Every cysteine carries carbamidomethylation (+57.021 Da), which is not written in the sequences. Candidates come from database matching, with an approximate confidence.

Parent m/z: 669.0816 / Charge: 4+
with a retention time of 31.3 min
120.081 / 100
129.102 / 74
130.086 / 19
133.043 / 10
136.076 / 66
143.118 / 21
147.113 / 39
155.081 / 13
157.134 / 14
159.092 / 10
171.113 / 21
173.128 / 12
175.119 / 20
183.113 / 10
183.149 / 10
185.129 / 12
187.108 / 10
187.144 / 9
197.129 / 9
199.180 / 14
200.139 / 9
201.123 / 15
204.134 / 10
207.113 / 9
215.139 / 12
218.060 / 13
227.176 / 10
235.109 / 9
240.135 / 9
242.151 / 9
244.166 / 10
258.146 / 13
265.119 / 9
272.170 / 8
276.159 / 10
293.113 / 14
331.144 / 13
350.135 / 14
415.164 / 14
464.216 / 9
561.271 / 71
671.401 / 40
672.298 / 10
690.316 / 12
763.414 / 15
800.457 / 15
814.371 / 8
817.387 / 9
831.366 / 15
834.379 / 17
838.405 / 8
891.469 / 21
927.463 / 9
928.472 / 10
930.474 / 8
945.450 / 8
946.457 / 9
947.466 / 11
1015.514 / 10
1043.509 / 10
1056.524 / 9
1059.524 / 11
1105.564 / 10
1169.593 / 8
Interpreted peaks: 147.113 y1, 276.159 y2, 464.216 y4, 561.271 y5, 690.316 y6, 218.060 b2, 331.144 b3, 831.366 b7, 1105.564 b19++, 129.102 y1-H2O, 130.086 y1-NH3, 258.146 y2-H2O, 672.298 y6-H2O, 133.043 a1, 415.164 internal EPGM
Ranking: {"CGIKQEDIITCRPADLLEPGMEK": 0.90}
PTMs: only the fixed ones | Molecular formula: C112H189N31O38S3 | Calculated mass: 2672.2972 Da | Error: +0.0 ppm | Measured neutral mass: 2672.297 Da | Order taken from the database: C1-G2, K4-D7, I8-L17, G20-M21

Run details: Enzymatic digestion was performed using trypsin. Measured on Q Exactive HF (HCD).